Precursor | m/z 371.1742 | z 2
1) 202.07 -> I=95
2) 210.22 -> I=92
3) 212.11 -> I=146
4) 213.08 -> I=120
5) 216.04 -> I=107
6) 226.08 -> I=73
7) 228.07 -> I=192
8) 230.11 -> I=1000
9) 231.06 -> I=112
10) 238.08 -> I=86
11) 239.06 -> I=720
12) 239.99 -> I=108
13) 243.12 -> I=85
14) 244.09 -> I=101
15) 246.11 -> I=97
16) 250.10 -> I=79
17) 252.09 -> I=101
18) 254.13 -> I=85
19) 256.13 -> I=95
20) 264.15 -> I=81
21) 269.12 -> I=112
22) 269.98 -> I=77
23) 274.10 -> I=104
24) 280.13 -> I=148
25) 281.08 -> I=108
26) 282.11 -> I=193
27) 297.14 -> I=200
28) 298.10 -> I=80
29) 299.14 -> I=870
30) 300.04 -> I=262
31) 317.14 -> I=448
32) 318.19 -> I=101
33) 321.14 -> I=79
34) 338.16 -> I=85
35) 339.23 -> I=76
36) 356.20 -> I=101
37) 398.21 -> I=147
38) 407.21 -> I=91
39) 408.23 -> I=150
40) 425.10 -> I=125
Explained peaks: y2 = 239.06; y4 = 425.10; b2 = 230.11; b3 = 317.14; b2-H2O = 212.11; b3-H2O = 299.14; b4-H2O = 398.21; a2 = 202.07
Candidate peptides:
1. TQSVSGY (0.70)
2. something else (0.30)
Precursor neutral mass: 740.334 Da

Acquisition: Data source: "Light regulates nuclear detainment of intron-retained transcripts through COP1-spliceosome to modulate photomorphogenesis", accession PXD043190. The sample comes from Arabidopsis thaliana. Conditions of this sample: genotype: DCS6 overexpression (YFP tag); treatment: immunoprecipitation bait DCS6 (YFP tag). Digestion of the proteins employed trypsin. MS/MS on Orbitrap Fusion, fragmentation by HCD. Fragment tolerance: 0.5 m/z.